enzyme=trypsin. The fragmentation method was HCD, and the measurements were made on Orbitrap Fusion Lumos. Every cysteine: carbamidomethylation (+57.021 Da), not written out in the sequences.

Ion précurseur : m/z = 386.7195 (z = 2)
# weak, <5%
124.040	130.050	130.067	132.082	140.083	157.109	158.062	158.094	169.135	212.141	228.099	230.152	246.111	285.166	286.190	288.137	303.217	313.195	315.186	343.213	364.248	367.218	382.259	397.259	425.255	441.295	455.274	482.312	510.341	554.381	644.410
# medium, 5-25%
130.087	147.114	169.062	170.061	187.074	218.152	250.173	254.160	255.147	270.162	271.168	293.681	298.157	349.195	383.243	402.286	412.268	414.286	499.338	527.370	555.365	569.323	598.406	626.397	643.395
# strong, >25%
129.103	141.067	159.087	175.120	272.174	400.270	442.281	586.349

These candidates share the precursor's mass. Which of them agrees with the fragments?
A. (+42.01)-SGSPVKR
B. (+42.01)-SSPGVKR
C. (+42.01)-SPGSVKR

The answer is A. b and y ions matched to peaks: 8 for A, 6 for B and 5 for C.

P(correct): 0.99
Matched peaks: 175.12 is y1 | 303.22 is y2 | 402.29 is y3 | 499.34 is y4 | 250.17 is y4 2+ | 643.40 is y6 | 130.05 is b1 | 187.07 is b2 | 157.11 is y1-H2O | 158.09 is y1-NH3 | 286.19 is y2-NH3 | 482.31 is y4-NH3 | 313.20 is y6-H2O 2+ | 169.06 is b2-H2O | 246.11 is a3